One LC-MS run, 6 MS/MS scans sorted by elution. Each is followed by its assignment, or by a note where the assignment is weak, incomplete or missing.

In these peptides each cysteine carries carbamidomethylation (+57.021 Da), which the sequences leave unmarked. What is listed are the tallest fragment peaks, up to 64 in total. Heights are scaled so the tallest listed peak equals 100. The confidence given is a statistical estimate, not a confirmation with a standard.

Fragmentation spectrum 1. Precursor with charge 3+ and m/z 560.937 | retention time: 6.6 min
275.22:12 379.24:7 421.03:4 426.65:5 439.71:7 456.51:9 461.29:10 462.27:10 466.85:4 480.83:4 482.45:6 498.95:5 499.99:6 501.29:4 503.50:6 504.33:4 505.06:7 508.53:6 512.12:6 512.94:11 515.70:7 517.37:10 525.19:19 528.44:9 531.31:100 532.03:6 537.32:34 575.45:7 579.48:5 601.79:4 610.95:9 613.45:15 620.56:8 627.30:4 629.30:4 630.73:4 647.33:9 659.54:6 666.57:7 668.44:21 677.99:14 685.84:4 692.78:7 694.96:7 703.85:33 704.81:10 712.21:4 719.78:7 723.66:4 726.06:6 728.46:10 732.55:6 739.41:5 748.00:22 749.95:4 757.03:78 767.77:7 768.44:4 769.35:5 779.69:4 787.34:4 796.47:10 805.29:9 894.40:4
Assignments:
m/z 275.22: y2
m/z 461.29: y4
m/z 647.33: y6
m/z 613.45: y11++
m/z 677.99: y12++
m/z 728.46: y13++
m/z 757.03: y14++
m/z 805.29: y15++
m/z 537.32: y15+++
m/z 769.35: b8
m/z 610.95: b12++
m/z 703.85: b14++
m/z 629.30: y6-H2O
m/z 748.00: y14-H2O++
m/z 796.47: y15-H2O++
Plausible peptides: {"APGTEGQQHQAN[+0.9840]GEKK": "85%", "anything else": "15%"}
Molecular formula: C68H109N23O27; Bond coverage: 9 of 15; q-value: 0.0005; Protein's organism: Mus musculus

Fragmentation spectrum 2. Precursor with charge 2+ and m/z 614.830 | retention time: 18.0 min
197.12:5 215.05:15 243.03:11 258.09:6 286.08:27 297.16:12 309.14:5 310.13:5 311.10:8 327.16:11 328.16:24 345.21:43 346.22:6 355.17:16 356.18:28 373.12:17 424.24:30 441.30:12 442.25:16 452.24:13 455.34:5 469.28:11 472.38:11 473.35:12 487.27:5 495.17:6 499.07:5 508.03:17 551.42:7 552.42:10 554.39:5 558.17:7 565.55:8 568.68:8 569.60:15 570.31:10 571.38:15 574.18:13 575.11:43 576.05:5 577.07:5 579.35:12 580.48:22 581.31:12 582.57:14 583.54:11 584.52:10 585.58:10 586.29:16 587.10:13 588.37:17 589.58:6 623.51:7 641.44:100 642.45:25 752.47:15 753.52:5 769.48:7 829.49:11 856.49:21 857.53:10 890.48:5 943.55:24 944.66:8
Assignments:
m/z 345.21: y3
m/z 473.35: y4
m/z 641.44: y6
m/z 769.48: y7
m/z 856.49: y8
m/z 943.55: y9
m/z 472.38: y9++
m/z 508.03: y10++
m/z 215.05: b2
m/z 286.08: b3
m/z 373.12: b4
m/z 588.37: b6
m/z 327.16: y3-H2O
m/z 328.16: y3-NH3
m/z 455.34: y4-H2O
m/z 623.51: y6-H2O
m/z 752.47: y7-NH3
m/z 197.12: b2-H2O
m/z 355.17: b4-H2O
m/z 442.25: b5-H2O
m/z 570.31: b6-H2O
m/z 258.09: a3
m/z 642.45: y6 13C
m/z 753.52: y7-NH3 13C
m/z 857.53: y8 13C
m/z 944.66: y9 13C
Plausible peptides: {"[+27.9949]-SVASSQPAKPTK": "60%", "S[+27.9949]VASSQPAKPTK": "25%", "anything else": "15%"}

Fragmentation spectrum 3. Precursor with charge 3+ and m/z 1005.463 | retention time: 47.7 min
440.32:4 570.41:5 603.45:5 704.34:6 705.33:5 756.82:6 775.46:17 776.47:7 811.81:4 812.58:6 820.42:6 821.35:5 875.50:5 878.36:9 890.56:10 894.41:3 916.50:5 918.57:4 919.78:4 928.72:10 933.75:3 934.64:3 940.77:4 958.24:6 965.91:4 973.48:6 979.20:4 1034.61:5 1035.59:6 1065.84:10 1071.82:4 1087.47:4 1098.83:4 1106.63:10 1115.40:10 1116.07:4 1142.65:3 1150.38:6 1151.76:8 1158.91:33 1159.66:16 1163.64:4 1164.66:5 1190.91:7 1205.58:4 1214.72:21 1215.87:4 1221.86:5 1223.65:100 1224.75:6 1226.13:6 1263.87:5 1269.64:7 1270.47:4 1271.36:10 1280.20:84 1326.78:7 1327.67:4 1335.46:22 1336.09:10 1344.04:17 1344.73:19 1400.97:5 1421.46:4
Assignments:
m/z 603.45: y6
m/z 704.34: y7
m/z 775.46: y8
m/z 1034.61: y10
m/z 1163.64: y11
m/z 1326.78: y12
m/z 820.42: y15++
m/z 878.36: y16++
m/z 928.72: y17++
m/z 1115.40: y20++
m/z 1158.91: y21++
m/z 1344.04: y24++
m/z 570.41: b6
m/z 1263.87: b23++
m/z 440.32: b5-NH3
m/z 1142.65: b11-NH3
m/z 890.56: y24-H2O+++ or y24-NH3+++
m/z 776.47: y8 13C
m/z 1327.67: y12 13C
Plausible peptides: {"SGALQIESS[+27.9949]EETDQGKYECVATNSAGVR": "50%", "SGALQIES[+27.9949]SEETDQGKYECVATNSAGVR": "25%", "SGALQIESSEET[+27.9949]DQGKYECVATNSAGVR": "5%", "anything else": "20%"}

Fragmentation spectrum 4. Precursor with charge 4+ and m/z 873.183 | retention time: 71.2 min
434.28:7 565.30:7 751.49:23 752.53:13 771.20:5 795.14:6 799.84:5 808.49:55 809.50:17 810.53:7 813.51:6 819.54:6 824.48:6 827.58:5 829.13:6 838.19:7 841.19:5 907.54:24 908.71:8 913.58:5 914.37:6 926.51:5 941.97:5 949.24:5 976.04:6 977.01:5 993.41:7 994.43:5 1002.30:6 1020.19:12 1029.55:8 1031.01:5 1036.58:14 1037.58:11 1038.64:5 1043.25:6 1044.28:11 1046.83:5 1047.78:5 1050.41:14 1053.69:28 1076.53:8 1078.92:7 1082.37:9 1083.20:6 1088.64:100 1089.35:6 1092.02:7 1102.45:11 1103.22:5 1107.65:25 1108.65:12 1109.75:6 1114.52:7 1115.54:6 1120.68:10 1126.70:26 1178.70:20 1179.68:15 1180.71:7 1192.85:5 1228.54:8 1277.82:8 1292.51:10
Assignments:
m/z 434.28: y4
m/z 565.30: y5
m/z 751.49: y6
m/z 808.49: y7
m/z 907.54: y8
m/z 1036.58: y9
m/z 1107.65: y10
m/z 1178.70: y11
m/z 1277.82: y12
m/z 1053.69: y19++
m/z 1102.45: y20++
m/z 1088.64: y31+++
m/z 1292.51: b25++
m/z 1029.55: b11-NH3
m/z 1082.37: b31+++ or y31-H2O+++
m/z 752.53: y6 13C
m/z 809.50: y7 13C
m/z 908.71: y8 13C
m/z 1037.58: y9 13C
m/z 1108.65: y10 13C
m/z 1179.68: y11 13C
Plausible peptides: {"INN[+0.9840]GSSQADGTLKPVDEKEEVVAAEVGWMTSVK": "75%", "IN[+0.9840]NGSSQADGTLKPVDEKEEVVAAEVGWMTSVK": "15%", "INNGSSQ[+0.9840]ADGTLKPVDEKEEVVAAEVGWMTSVK": "5%"}

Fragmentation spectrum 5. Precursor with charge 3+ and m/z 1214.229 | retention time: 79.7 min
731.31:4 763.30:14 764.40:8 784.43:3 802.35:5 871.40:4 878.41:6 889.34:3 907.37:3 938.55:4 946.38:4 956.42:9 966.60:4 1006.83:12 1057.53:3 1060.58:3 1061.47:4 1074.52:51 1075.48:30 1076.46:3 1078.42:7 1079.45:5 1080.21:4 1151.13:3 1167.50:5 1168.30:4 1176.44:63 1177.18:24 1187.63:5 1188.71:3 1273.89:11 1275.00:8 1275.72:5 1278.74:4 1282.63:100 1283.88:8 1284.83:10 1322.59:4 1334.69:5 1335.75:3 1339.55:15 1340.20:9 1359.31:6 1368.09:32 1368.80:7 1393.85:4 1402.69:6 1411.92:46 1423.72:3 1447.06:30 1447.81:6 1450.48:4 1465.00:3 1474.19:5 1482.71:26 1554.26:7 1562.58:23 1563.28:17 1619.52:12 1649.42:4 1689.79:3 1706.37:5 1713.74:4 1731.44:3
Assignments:
m/z 763.30: y7
m/z 878.41: y8
m/z 1074.52: y10
m/z 1187.63: y11
m/z 1334.69: y12
m/z 956.42: y16++
m/z 1006.83: y17++
m/z 1176.44: y20++
m/z 1339.55: y23++
m/z 1368.09: y24++
m/z 1447.06: y26++
m/z 1562.58: y28++
m/z 907.37: b9
m/z 1078.42: b11
m/z 731.31: b7-H2O
m/z 802.35: b8-H2O
m/z 889.34: b9-H2O
m/z 946.38: b10-H2O
m/z 1061.47: b11-NH3
m/z 764.40: y7 13C
m/z 1075.48: y10 13C
m/z 1079.45: b11 13C
m/z 1188.71: y11 13C
m/z 1335.75: y12 13C
Plausible peptides: {"TATMLCAASGNPDPEITWFKDFLPVDTSNNN[+0.9840]GR": "60%", "TATMLCAASGNPDPEITWFKDFLPVDTSN[+0.9840]NNGR": "15%", "TATMLCAASGNPDPEITWFKDFLPVDTSNN[+0.9840]NGR": "15%"}

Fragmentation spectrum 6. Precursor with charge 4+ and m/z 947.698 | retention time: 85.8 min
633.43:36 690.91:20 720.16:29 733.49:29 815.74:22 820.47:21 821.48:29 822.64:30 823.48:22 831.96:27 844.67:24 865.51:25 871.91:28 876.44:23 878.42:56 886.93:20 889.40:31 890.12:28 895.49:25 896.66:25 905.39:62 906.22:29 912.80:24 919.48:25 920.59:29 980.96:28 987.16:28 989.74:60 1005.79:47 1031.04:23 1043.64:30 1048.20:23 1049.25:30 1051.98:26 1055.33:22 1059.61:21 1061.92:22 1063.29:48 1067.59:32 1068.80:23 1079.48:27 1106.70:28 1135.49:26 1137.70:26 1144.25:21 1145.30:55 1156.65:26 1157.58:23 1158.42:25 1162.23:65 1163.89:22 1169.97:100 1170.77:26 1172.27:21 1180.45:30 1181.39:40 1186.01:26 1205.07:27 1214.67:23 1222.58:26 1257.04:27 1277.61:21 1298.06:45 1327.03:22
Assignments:
m/z 633.43: y6
m/z 821.48: y8
m/z 878.42: y9
m/z 1135.49: y12
m/z 831.96: y17++
m/z 905.39: y18++
m/z 1005.79: y20++
m/z 1079.48: y21++
m/z 1172.27: y23++
m/z 1222.58: y24++
m/z 1067.59: b9
m/z 1180.45: b10
m/z 889.40: b15++
m/z 989.74: b17++
m/z 1063.29: b18++
Plausible peptides: {"KVDEYTDTDLYTGEFLSFADDLLSGLGTSCVAAGR selected as M+1": "90%"}
Molecular formula: C165H252N40O60S; Bond coverage: 12 of 34; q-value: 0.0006

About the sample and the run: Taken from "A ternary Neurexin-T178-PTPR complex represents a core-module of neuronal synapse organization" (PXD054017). Organisms in this study: Mus musculus and Rattus norvegicus. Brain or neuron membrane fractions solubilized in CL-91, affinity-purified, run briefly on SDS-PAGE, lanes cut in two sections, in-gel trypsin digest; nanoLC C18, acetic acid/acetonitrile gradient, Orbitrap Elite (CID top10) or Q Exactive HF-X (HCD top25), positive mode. Experimental condition: material: brain membrane fraction; treatment: affinity purification with anti-NRX1-3; method: Orbitrap Elite, CID top10. The proteins were cleaved with trypsin. Method used for fragmentation: CID. Fragment masses are of low resolution, good to about 0.5 m/z.